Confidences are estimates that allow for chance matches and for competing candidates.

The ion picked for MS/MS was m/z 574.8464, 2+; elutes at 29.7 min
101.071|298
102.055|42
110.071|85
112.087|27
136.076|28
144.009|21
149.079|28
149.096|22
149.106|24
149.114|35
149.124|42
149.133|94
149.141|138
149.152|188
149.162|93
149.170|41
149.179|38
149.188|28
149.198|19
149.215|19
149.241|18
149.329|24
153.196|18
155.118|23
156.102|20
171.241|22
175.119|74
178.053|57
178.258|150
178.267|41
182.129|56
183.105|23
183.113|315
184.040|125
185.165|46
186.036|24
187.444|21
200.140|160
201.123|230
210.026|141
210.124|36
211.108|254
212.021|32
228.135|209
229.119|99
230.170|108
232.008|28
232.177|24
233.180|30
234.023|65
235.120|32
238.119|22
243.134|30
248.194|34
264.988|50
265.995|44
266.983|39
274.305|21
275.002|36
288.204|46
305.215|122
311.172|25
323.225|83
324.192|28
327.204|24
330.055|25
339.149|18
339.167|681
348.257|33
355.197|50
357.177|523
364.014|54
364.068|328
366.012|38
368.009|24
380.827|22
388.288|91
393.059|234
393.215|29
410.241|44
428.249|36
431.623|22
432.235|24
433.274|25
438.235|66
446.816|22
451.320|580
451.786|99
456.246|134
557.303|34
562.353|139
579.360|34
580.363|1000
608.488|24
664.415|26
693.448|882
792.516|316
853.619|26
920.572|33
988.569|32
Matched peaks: 451.320 is y1 +K[+304.2071] | 580.363 is y2 +E | 693.448 is y3 +I | 792.516 is y4 +V | 920.572 is y5 +Q | 229.119 is b2 +EV | 357.177 is b3 +Q | 456.246 is b4 +V | 562.353 is y2-18 | 451.786 is y5-18(2+) | 211.108 is b2-18 | 339.167 is b3-18 | 438.235 is b4-18 | 102.055 is a1 | 201.123 is a2 | 428.249 is a4 | 200.140 is internal VQ-28 | 228.135 is internal VQ | 243.134 is internal IE | 327.204 is internal VQV | 101.071 is immonium Q | 305.215 is whole tag
Match: EVQVIEK[+304.2071] [strong]
Elemental formula: C45[13C]7H90N10[15N]2O16
Theoretical neutral mass: 1147.6773 Da
Intensity explained: 59%
Protein: Titin (Ttn, A2ASS6)
Taxon: Mus musculus
Order not fixed by the main ion series: E1-V2

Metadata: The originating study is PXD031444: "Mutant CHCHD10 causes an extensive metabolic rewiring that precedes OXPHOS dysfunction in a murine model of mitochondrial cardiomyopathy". The sample under study is from Mus musculus. Sample details: material: heart. enzyme=trypsin. These are HCD spectra acquired on Orbitrap Fusion Lumos.